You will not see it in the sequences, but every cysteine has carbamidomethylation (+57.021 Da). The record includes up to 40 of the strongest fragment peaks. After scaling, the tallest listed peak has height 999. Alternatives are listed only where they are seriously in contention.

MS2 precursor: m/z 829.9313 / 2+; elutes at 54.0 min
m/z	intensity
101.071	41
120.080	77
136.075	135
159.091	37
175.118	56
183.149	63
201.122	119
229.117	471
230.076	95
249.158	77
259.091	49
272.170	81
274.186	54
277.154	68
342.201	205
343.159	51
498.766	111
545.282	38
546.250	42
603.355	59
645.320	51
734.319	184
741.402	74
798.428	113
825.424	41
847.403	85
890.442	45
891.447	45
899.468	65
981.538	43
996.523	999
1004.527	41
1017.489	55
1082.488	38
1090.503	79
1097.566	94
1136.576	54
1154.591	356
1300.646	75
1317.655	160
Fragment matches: [(175.118, "y1 +R"), (272.170, "y2 +P"), (545.282, "y4 +CL"), (741.402, "y6 +PV"), (798.428, "y7 +G"), (899.468, "y8 +T"), (996.523, "y9 +P"), (498.766, "y9 2+"), (1097.566, "y10 +T"), (1154.591, "y11 +G"), (1317.655, "y12 +Y"), (229.117, "b2 +VE"), (342.201, "b3 +L"), (1136.576, "y11-H2O"), (645.320, "b6-H2O"), (201.122, "a2"), (249.158, "internal LY-CO"), (277.154, "internal LY"), (136.075, "imm Y")]
Sequence: VELYGTPTGPVCLPR, 99%
Mods: only the fixed ones
Mass error: -1.0 ppm
Explained intensity: 72%
Backbone bonds with an ion: 11 of 14
Residues whose order the peaks leave open: V1-E2, P10-V11, C12-L13

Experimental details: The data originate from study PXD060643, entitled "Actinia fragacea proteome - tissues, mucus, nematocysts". Species sampled: Actinia fragacea. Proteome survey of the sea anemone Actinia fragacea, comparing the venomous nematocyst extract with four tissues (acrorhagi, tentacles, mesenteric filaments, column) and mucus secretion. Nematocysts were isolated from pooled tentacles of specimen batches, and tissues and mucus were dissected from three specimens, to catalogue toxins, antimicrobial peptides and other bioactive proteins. Sample details: extract: SDT buffer protein extract, trypsin digest. Protein cleavage by trypsin. The instrument used was Q Exactive HF.